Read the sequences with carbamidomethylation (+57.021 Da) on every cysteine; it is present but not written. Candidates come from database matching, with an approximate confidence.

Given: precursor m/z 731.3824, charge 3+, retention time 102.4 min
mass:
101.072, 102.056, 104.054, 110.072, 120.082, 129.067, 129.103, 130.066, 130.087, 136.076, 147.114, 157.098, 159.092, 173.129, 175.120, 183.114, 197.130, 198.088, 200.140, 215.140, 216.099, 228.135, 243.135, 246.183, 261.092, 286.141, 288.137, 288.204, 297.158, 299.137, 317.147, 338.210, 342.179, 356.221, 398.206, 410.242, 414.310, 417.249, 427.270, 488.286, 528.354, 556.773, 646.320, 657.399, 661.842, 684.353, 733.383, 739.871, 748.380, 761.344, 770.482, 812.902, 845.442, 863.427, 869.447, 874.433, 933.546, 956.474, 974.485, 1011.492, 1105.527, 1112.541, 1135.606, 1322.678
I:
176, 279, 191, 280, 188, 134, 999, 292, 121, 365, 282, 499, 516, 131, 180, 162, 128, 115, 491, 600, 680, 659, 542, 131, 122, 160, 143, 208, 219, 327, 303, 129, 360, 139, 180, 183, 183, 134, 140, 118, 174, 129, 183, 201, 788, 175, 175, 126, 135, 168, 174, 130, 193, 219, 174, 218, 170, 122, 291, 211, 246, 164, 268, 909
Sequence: GGINITNTVPLTHLDNDEIR
Estimated probability: 0.99
Not ruled out: n/a
Mods: none
Error: +0.9 ppm
Bond coverage: 12 of 19
Measured neutral mass: 2191.125 Da
Matched peaks: 175.120 is y1 +R, 288.204 is y2 +I, 417.249 is y3 +E, 646.320 is y5 +ND, 761.344 is y6 +D, 874.433 is y7 +L, 1011.492 is y8 +H, 1112.541 is y9 +T, 556.773 is y9++, 1322.678 is y11 +PL, 661.842 is y11++, 869.447 is y15++, 228.135 is b3 +GGI, 342.179 is b4 +N, 200.140 is a3, 299.137 is int. TNT-H2O, 317.147 is int. TNT, 102.056 is imm. E, 110.072 is imm. H

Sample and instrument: Origin (species): Candida albicans. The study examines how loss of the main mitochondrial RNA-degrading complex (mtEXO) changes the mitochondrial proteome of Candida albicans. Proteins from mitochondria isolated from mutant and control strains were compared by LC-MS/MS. Recorded for this sample: material: isolated mitochondria; extract: FASP trypsin digest. Proteins were digested with trypsin. Spectra were acquired by HCD fragmentation; the instrument was LTQ Orbitrap Elite.